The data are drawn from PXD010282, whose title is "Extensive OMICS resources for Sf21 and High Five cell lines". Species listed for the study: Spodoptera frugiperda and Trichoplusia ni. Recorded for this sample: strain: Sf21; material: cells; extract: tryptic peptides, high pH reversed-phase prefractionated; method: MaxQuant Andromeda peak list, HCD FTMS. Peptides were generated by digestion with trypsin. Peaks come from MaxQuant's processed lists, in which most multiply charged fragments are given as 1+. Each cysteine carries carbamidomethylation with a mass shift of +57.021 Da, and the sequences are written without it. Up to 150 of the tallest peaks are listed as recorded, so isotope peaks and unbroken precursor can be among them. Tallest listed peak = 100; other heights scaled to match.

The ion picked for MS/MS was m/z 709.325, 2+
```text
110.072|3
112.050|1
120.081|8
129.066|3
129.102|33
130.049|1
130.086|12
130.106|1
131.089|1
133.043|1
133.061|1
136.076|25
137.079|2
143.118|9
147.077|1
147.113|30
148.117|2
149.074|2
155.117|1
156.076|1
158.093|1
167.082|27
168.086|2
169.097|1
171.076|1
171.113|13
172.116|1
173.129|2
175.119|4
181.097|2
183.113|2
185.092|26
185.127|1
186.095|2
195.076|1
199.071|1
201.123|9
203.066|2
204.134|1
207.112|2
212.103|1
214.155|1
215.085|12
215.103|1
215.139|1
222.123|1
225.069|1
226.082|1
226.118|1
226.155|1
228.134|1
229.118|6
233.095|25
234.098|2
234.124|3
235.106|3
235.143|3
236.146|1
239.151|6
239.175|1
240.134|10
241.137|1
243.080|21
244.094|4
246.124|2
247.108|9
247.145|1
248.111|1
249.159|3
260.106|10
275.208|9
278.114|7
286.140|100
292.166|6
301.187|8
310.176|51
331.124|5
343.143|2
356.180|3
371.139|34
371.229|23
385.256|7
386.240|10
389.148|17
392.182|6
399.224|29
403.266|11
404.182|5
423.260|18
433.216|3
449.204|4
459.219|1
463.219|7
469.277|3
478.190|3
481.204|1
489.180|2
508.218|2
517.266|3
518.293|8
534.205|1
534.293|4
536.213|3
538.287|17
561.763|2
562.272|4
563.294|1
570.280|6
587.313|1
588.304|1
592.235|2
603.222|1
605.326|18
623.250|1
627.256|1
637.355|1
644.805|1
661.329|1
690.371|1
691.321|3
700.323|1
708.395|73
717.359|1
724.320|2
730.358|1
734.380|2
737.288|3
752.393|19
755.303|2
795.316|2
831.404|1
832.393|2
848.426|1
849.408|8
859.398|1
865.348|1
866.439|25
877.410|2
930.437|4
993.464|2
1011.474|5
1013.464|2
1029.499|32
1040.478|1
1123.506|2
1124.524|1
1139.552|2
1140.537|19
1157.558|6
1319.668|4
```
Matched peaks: {"120.081": "immonium F", "129.102": "y1-18", "130.086": "y1-17", "130.106": "y1-18 13C", "131.089": "y1-17 13C", "136.076": "immonium Y", "137.079": "immonium Y 13C", "147.113": "y1", "148.117": "y1 13C", "233.095": "a2", "234.098": "a2 13C", "243.080": "b2-18", "275.208": "y2", "331.124": "internal SDQ", "371.139": "b3-18", "385.256": "y3-18", "386.240": "y3-17", "389.148": "b3", "403.266": "y3", "459.219": "internal SDQK", "478.190": "internal FSDQ", "518.293": "y4", "534.205": "b4-18", "570.280": "y9-18(2+)", "587.313": "y5-18", "588.304": "y5-17", "605.326": "y5", "644.805": "y10(2+)", "700.323": "parent-18(2+)", "734.380": "y6-18", "752.393": "y6", "795.316": "b6-18", "848.426": "y7-18", "849.408": "y7-17", "866.439": "y7", "1029.499": "y8", "1139.552": "y9-18", "1140.537": "y9-17", "1157.558": "y9"}
Interpretation: EMQYNFSDQKK, probability 99%
Mods: none; Matched intensity: 39%; Bond coverage: 10 of 10; Precursor neutral mass: 1416.635 Da